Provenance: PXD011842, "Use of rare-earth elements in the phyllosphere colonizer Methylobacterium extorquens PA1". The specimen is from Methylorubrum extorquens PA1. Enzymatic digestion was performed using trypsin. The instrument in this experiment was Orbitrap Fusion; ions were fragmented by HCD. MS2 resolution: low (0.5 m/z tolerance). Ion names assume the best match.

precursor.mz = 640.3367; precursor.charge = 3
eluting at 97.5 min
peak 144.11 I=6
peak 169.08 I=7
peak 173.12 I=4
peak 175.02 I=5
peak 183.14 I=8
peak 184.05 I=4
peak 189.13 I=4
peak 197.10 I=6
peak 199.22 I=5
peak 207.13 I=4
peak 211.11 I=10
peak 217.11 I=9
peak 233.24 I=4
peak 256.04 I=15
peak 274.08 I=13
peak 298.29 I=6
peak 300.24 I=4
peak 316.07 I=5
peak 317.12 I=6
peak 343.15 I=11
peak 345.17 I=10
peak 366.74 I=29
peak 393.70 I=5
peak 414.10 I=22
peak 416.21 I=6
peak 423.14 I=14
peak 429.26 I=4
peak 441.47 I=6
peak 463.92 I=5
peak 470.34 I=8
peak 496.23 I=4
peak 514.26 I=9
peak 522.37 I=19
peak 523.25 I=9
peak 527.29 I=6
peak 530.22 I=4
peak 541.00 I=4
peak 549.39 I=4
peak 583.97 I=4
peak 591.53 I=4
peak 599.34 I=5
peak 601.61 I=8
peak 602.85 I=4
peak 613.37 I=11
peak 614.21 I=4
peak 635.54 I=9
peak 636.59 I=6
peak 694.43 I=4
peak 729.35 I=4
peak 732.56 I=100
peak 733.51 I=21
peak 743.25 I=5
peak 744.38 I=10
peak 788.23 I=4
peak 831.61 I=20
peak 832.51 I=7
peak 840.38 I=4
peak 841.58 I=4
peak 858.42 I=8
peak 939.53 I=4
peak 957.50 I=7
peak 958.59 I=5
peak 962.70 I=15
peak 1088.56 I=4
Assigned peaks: 175.02: y1; 189.13: a2; 217.11: b2; 256.04: b3-H2O; 274.08: b3; 345.17: b4; 366.74: y6(2+); 423.14: y3; 470.34: b10-H2O(2+); 522.37: y4; 635.54: y5; 729.35: b8; 732.56: y6; 733.51: y6 isotope; 788.23: y14(2+); 831.61: y7; 832.51: y7 isotope; 840.38: b9-H2O; 858.42: b9; 939.53: b10-H2O; 957.50: b10; 958.59: b10 isotope; 962.70: y8; 1088.56: b11
Proposed sequence: DTGAPVTSEVMVPLVFTR - high, 99%
Mods: none
Molecular formula: C85H139N21O27S
Calculated monoisotopic mass: 1917.9870 Da
Precursor error: +0.7 ppm
Share of listed intensity explained: 58%
Cleavages seen: 12 of 17
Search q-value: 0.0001
Order not fixed by the main ion series: D1-T2, P5-S8, F16-T17